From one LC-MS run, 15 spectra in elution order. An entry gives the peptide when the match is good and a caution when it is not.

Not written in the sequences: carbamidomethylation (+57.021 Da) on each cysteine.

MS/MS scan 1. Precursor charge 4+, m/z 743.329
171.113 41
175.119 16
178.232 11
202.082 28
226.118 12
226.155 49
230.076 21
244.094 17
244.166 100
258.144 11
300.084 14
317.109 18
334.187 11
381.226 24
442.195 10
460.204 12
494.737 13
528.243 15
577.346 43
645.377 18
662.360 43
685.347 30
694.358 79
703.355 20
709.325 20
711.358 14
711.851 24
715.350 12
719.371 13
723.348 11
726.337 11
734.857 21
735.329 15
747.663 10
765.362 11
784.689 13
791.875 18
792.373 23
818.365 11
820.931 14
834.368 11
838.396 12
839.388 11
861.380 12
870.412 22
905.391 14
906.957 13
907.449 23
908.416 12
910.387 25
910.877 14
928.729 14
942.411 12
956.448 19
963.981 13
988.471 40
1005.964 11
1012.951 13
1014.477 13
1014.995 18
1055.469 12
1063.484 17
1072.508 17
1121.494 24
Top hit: AVSNDNEDTNGDGVHEITSRDS[Phospho]PVHPK
Estimated probability: 80%
Could also be: AVSNDNEDTNGDGVHEITS[Phospho]RDSPVHPK - 5%
Peaks accounted for, taking the likeliest candidate:
171.113,b2
226.155,y2-H2O
230.076,int(GDG)
244.166,y2
258.144,b3
317.109,int(SND)
334.187,int(PVH)
381.226,y3
528.243,y13(3+)
577.346,y5
709.325,y19(3+)
723.348,y12(2+)
726.337,y6-H2O
747.663,y20(3+)
791.875,y13(2+)
792.373,y13(2+) M+1
820.931,y15-H3PO4(2+)
906.957,y17-H3PO4(2+)
963.981,y18-H3PO4(2+)
1012.951,y18(2+)
1063.484,y19(2+)

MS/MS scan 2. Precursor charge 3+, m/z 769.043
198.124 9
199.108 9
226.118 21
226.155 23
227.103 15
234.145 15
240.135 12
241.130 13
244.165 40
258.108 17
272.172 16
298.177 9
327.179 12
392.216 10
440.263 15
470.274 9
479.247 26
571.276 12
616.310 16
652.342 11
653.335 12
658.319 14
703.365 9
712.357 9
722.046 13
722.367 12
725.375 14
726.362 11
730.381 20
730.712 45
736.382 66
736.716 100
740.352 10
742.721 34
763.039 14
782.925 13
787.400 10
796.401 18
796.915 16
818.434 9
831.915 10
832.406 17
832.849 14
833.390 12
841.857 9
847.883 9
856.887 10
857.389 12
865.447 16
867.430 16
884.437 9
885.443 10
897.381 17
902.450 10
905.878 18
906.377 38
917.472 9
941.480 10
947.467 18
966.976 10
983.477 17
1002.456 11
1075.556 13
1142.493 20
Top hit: TRS[Phospho]LPDRTPFHTSLHSGTSK
Estimated probability: 65%
Could also be: T[Phospho]RSLPDRTPFHTSLHSGTSK - 25%
Peaks accounted for, taking the likeliest candidate:
234.145,y2
241.130,b2-NH3
327.179,b3-H3PO4
392.216,y4
440.263,b4-H3PO4
479.247,y5
616.310,y6
652.342,b6-H3PO4
712.357,y7-NH3
736.382,precursor-H3PO4(3+)
736.716,precursor-H3PO4(3+) M+1
763.039,precursor-H2O(3+)
884.437,y16(2+)
917.472,y9

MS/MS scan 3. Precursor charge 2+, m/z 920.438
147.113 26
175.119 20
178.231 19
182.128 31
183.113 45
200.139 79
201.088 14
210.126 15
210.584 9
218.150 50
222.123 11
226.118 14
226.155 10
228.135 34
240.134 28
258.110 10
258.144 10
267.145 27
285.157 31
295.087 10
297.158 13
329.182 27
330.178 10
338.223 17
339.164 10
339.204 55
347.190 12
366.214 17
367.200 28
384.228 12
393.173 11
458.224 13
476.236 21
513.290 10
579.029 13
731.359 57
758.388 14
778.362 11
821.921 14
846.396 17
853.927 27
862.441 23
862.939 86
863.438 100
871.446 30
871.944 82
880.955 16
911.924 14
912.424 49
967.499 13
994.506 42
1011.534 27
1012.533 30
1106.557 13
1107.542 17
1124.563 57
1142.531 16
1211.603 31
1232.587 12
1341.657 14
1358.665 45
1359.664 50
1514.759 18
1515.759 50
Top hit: QVGVFSPARS[Phospho]PGTEEAK
Estimated probability: 95%
Mods: phosphorylation on S10 | Intensity explained: 44%
Peaks accounted for:
147.113,y1
200.139,a2
210.126,b2-H2O
218.150,y2
228.135,b2
267.145,b3-H2O
285.157,b3
329.182,y3-H2O
347.190,y3
366.214,b4-H2O
367.200,b4-NH3
384.228,b4
458.224,y4-H2O
476.236,y4
731.359,y7
778.362,y14(2+)
871.446,precursor-H3PO4(2+)
911.924,precursor-NH3(2+)
1011.534,b10-H3PO4
1012.533,b10-H3PO4 M+1
1124.563,y11-H3PO4
1211.603,y12-H3PO4
1358.665,y13-H3PO4
1359.664,y13-H3PO4 M+1
1514.759,y15-H3PO4

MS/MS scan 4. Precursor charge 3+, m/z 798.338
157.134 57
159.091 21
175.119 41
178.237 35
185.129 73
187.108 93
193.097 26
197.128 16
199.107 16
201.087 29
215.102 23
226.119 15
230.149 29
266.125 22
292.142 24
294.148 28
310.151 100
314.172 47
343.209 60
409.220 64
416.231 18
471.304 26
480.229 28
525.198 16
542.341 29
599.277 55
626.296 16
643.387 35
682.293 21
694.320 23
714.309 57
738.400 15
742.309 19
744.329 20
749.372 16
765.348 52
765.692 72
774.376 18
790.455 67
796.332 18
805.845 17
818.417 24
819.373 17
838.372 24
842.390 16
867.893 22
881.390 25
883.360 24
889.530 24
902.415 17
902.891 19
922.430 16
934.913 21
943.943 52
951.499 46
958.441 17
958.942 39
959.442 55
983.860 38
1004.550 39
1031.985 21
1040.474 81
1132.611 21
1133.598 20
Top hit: IAELEEERSQGS[Phospho]TSNSDWM[Oxidation]K
Estimated probability: 55%
Could also be: IAELEEERS[Phospho]QGSTSNSDWM[Oxidation]K - 15%; IAELEEERSQGST[Phospho]SNSDWM[Oxidation]K - 15%
Peaks accounted for, taking the likeliest candidate:
157.134,a2
159.091,imm. W
185.129,b2
230.149,y2-CH4SO
294.148,y2
314.172,b3
416.231,y3-CH4SO
480.229,y3
682.293,y5
796.332,y6
805.845,y14-H3PO4(2+)
883.360,y7

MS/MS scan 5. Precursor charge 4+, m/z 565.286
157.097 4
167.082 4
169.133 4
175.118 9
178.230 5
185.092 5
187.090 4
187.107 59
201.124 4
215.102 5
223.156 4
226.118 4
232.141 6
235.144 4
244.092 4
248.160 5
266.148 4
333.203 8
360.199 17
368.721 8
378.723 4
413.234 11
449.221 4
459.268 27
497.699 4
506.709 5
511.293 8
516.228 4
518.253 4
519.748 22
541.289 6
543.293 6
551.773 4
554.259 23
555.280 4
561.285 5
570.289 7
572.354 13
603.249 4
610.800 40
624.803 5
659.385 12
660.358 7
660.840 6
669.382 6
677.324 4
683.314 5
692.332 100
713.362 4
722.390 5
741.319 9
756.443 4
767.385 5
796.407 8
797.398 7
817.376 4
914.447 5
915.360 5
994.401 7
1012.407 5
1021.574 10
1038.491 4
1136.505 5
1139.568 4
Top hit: EKKEPVANQDPVS[Phospho]PSLVQGR
Estimated probability: 90%
Mods: phosphorylation on S13 | Intensity explained: 23%
Peaks accounted for:
175.118,y1
232.141,y2
360.199,y3
378.723,y7(2+)
413.234,y8-H3PO4(2+)
459.268,y4
511.293,y10-H3PO4(2+)
551.773,y10-NH3(2+)
561.285,b10-H2O(2+)
570.289,b10(2+)
572.354,y5
659.385,y6
756.443,y7
1021.574,y10-H3PO4
1139.568,b10

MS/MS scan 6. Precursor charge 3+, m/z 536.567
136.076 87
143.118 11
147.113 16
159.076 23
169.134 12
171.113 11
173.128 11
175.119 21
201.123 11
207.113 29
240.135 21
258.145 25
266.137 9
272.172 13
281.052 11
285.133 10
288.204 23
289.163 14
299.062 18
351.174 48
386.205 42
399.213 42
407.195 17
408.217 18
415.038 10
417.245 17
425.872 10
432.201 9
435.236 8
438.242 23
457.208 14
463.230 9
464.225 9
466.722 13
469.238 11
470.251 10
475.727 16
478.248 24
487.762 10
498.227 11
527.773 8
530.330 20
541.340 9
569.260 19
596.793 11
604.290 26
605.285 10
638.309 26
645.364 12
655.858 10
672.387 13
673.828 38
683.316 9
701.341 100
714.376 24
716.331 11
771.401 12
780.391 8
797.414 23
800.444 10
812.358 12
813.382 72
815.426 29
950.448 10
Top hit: YAT[Phospho]LEHPFHCPR
Estimated probability: 99%
Mods: phosphorylation on T3 | Intensity explained: 31%
Peaks accounted for:
136.076,imm. Y
175.119,y1
207.113,a2
272.172,y2
285.133,y4(2+)
407.195,y6(2+)
432.201,y3
475.727,y7(2+)
569.260,y4
596.793,y9(2+)
638.309,y10-H3PO4(2+)
673.828,y11-H3PO4(2+)
716.331,y5
813.382,y6
950.448,y7

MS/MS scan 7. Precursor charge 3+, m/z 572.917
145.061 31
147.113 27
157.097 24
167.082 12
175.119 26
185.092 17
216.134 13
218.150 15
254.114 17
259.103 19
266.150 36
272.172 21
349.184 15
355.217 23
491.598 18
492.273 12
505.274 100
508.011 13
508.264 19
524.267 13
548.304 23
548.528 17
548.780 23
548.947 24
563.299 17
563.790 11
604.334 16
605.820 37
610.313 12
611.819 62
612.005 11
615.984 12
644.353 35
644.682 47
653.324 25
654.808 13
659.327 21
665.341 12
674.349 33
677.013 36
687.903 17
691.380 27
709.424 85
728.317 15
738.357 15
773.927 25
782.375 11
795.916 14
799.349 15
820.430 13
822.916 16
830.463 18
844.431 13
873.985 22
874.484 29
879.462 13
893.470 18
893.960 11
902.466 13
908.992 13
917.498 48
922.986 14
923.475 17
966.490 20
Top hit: T[Phospho]LSGEEEAESVGVSSR
Estimated probability: 60%
Could also be: TLS[Phospho]GEEEAESVGVSSR - 30%
Peaks accounted for, taking the likeliest candidate:
175.119,y1
349.184,y3
505.274,y5
604.334,y6
674.349,y7-NH3
691.380,y7
728.317,b7-H3PO4
799.349,b8-H3PO4
820.430,y8

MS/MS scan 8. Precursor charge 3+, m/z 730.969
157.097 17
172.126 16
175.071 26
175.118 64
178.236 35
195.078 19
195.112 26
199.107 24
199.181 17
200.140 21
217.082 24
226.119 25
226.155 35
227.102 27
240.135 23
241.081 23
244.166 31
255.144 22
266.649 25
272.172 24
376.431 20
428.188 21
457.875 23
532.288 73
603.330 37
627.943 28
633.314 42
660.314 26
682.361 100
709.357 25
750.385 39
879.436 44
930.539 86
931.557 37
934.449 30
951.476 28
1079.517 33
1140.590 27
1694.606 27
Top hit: SDGESDS[Phospho]PEKEAEFAPYPR
Estimated probability: 50%
Could also be: S[Phospho]DGESDSPEKEAEFAPYPR - 20%; SDGES[Phospho]DSPEKEAEFAPYPR - 20%
Peaks accounted for, taking the likeliest candidate:
175.071,a2
175.118,y1
255.144,y2-NH3
266.649,y4(2+)
272.172,y2
532.288,y4
603.330,y5
660.314,y11-NH3(2+)
750.385,y6
879.436,y7
1079.517,y9

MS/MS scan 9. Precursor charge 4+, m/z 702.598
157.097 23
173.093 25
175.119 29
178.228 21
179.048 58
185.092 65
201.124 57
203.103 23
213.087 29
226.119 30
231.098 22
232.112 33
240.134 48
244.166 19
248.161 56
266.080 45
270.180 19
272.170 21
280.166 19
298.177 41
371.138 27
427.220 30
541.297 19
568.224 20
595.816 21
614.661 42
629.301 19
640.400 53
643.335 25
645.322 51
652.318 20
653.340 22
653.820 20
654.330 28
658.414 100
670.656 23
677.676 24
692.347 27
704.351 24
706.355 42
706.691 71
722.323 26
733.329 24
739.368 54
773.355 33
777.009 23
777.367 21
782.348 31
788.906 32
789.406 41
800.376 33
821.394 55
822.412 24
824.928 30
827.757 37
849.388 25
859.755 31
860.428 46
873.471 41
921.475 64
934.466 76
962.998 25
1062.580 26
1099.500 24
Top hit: ETPSIEKT[Phospho]PPAVATDQKLEESEVTK
Estimated probability: 90%
Could also be: ETPS[Phospho]IEKTPPAVATDQKLEESEVTK - 5%
Mods: phosphorylation on T8 | Intensity explained: 35%
Peaks accounted for, taking the likeliest candidate:
203.103,a2
213.087,b2-H2O
231.098,b2
248.161,y2
280.166,int(PSI-H2O)
298.177,int(PSI)
427.220,int(PSIE)
595.816,y10(2+)
614.661,y17(3+)
653.340,y11(2+)
692.347,y6
739.368,y13(2+)
788.906,y14(2+)
789.406,y14(2+) M+1
800.376,b15-H2O(2+)
821.394,y7
859.755,y23(3+)
921.475,y17(2+)
934.466,y8
962.998,y18-H3PO4(2+)
1062.580,y9

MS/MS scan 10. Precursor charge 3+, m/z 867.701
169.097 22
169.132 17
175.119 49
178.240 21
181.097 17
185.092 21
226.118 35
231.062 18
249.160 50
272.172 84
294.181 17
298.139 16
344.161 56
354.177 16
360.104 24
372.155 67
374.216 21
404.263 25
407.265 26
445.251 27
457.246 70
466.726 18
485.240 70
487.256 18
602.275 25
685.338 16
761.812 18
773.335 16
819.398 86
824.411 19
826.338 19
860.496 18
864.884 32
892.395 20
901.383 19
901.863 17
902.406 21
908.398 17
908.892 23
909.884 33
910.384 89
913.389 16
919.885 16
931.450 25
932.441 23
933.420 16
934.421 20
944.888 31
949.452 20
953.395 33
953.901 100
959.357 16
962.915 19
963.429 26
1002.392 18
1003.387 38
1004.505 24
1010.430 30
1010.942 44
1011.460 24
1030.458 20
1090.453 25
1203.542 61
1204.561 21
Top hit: [Gln->pyro-Glu]-QPYLLSPAES[Phospho]CPMDHHRCSPR
Estimated probability: 55%
Could also be: [Gln->pyro-Glu]-QPYLLSPAESCPMDHHRCS[Phospho]PR - 25%; [Gln->pyro-Glu]-QPYLLS[Phospho]PAESCPMDHHRCSPR - 10%
Peaks accounted for, taking the likeliest candidate:
175.119,y1
181.097,a2
272.172,y2
298.139,int(PAE)
344.161,a3
372.155,b3
457.246,a4
485.240,b4
909.884,y15-H3PO4(2+)
931.450,y7-H2O
949.452,y7
953.395,y16-H3PO4(2+)
1002.392,y16(2+)

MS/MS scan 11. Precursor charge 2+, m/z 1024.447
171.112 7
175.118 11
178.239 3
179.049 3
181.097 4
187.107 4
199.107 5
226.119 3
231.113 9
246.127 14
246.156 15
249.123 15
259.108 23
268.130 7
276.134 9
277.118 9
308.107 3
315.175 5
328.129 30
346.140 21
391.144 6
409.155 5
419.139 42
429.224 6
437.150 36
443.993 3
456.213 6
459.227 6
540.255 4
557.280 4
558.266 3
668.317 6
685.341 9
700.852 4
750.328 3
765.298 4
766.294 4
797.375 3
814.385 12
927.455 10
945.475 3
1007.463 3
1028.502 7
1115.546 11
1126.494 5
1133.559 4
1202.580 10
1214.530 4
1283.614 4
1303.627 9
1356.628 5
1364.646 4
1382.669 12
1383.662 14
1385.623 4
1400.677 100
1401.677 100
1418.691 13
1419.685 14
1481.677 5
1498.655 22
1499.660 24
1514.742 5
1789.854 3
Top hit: EFCIPTSSTIEQQNS[Phospho]AR
Estimated probability: 99%
Mods: phosphorylation on S15 | Intensity explained: 66%
Peaks accounted for:
171.112,int(PT-CO)
175.118,y1
181.097,int(PT-H2O)
199.107,int(PT)
246.156,y2
249.123,a2
259.108,b2-H2O
277.118,b2
308.107,int(FC)
315.175,y3-H3PO4
409.155,a3
419.139,b3-H2O
429.224,y4-H3PO4
437.150,b3
557.280,y5-H3PO4
685.341,y6-H3PO4
765.298,y6-H2O
766.294,y6-NH3
797.375,y14-H2O(2+)
814.385,y7-H3PO4
1115.546,y10-H3PO4
1126.494,y9
1202.580,y11-H3PO4
1303.627,y12-H3PO4
1400.677,y13-H3PO4
1401.677,y13-H3PO4 M+1
1498.655,y13
1499.660,y13 M+1

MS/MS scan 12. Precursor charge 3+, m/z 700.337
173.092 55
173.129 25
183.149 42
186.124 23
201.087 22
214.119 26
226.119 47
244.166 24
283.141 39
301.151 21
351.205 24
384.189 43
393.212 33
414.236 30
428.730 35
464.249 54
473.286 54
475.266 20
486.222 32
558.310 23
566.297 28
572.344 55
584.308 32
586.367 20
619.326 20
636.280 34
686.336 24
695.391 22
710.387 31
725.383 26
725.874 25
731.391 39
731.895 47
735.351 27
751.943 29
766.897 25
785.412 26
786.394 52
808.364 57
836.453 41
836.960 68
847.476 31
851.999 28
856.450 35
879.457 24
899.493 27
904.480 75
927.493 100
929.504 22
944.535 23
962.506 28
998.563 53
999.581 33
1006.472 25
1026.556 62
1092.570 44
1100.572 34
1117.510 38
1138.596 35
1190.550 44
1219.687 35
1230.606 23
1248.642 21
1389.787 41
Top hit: DKGPAT[Phospho]PDVPHPDDLIGFK
Estimated probability: 90%
Mods: phosphorylation on T6 | Intensity explained: 15%
Peaks accounted for:
226.119,b2-H2O
283.141,b3-H2O
301.151,b3
351.205,y3
619.326,y11(2+)
725.383,y13(2+)
766.897,y14-H3PO4(2+)
879.457,y17-H3PO4(2+)
904.480,y8
1138.596,y10

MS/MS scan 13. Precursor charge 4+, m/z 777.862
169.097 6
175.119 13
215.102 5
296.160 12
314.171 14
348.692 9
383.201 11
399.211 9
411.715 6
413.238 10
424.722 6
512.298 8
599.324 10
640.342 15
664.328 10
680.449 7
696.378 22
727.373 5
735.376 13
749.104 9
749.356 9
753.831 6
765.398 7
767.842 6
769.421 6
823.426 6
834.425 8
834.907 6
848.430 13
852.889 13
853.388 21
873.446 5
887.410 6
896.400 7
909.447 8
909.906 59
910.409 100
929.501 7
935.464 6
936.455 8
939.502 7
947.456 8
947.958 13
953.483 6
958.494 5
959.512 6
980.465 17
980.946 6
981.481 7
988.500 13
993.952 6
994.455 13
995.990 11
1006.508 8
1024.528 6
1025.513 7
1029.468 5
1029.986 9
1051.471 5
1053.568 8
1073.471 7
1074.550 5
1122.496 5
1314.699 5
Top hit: ATVVVEATEPEPSGS[Phospho]IGNPAASTS[Phospho]PSLSHR
Estimated probability: 25%
Could also be: ATVVVEATEPEPS[Phospho]GSIGNPAASTS[Phospho]PSLSHR - 25%; AT[Phospho]VVVEATEPEPSGSIGNPAASTS[Phospho]PSLSHR - 20%; ATVVVEAT[Phospho]EPEPSGSIGNPAASTS[Phospho]PSLSHR - 15%
Peaks accounted for, taking the likeliest candidate:
175.119,y1
348.692,y6(2+)
383.201,y7-H3PO4(2+)
399.211,y3
512.298,y4
599.324,y5
696.378,y6
765.398,y7-H3PO4
953.483,y9-H3PO4
1024.528,y10-H3PO4
1051.471,y9
1122.496,y10

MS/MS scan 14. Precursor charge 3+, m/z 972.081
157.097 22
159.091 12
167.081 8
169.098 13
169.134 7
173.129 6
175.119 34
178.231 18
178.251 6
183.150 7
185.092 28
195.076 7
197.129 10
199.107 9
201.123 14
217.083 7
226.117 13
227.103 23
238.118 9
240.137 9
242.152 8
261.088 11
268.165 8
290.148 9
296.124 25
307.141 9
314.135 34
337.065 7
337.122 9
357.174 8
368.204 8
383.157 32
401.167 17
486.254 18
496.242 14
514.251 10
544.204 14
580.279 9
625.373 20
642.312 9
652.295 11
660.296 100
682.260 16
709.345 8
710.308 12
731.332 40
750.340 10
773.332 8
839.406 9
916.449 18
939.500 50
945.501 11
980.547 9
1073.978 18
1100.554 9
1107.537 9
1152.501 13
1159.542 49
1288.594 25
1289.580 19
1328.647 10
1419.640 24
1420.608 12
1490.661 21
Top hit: SPESLSS[Phospho]PAMEDLAMEWGGKAPGSEDR
Estimated probability: 90%
Could also be: SPESLS[Phospho]SPAMEDLAMEWGGKAPGSEDR - 10%
Mods: phosphorylation on S7 | Intensity explained: 64%
Peaks accounted for, taking the likeliest candidate:
157.097,a2
159.091,imm. W
167.081,b2-H2O
169.098,int(PA)
173.129,int(SL-CO)
175.119,y1
185.092,b2
199.107,int(PE-CO)
201.123,int(SL)
217.083,int(ES)
226.117,int(APG)
227.103,int(PE)
261.088,int(ME)
290.148,y2
296.124,b3-H2O
314.135,b3
383.157,b4-H2O
401.167,b4
486.254,a5
496.242,b5-H2O
514.251,b5
544.204,int(PAMED)
580.279,y11(2+)
660.296,y6
731.332,y7
916.449,y9
1073.978,y20(2+)
1159.542,y11
1288.594,y12
1419.640,y13
1490.661,y14

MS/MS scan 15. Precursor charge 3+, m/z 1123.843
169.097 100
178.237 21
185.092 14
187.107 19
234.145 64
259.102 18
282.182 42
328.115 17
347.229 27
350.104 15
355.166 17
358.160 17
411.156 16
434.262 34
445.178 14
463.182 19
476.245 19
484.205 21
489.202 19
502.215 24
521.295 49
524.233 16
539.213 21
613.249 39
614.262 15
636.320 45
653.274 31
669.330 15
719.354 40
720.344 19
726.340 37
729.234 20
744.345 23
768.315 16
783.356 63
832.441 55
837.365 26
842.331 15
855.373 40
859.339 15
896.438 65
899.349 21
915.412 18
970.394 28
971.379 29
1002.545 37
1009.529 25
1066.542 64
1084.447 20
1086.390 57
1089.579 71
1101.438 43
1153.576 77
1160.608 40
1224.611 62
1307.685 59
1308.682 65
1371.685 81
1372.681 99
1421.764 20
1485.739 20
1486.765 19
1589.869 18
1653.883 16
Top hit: TT[Phospho]TSEELEDMLESGNPAIFASGIIM[Oxidation]DSSISK
Estimated probability: 30%
Could also be: T[Phospho]TTSEELEDMLESGNPAIFASGIIM[Oxidation]DSSISK - 30%; TTTS[Phospho]EELEDMLESGNPAIFASGIIM[Oxidation]DSSISK - 25%; TTT[Phospho]SEELEDMLESGNPAIFASGIIM[Oxidation]DSSISK - 15%
Peaks accounted for, taking the likeliest candidate:
185.092,b2-H3PO4
234.145,y2
259.102,int(SGN)
282.182,int(PAI)
347.229,y3
350.104,int(M[Oxidation]DS)
358.160,int(LED)
434.262,y4
489.202,int(LEDM)
502.215,b5-H3PO4
521.295,y5
636.320,y6
719.354,y7-CH4SO
729.234,b6
744.345,b7-H3PO4
783.356,y7
832.441,y8-CH4SO
896.438,y8
1002.545,y10-CH4SO
1009.529,y9
1066.542,y10
1086.390,b9
1089.579,y11-CH4SO
1153.576,y11
1224.611,y12
1307.685,y13-CH4SO
1308.682,y13-CH4SO M+1
1371.685,y13
1372.681,y13 M+1

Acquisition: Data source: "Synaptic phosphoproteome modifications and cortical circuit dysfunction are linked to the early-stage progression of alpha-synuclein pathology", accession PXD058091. Derived from Mus musculus. Digestion: trypsin. Spectra were acquired by HCD fragmentation; the instrument was Orbitrap Fusion Lumos.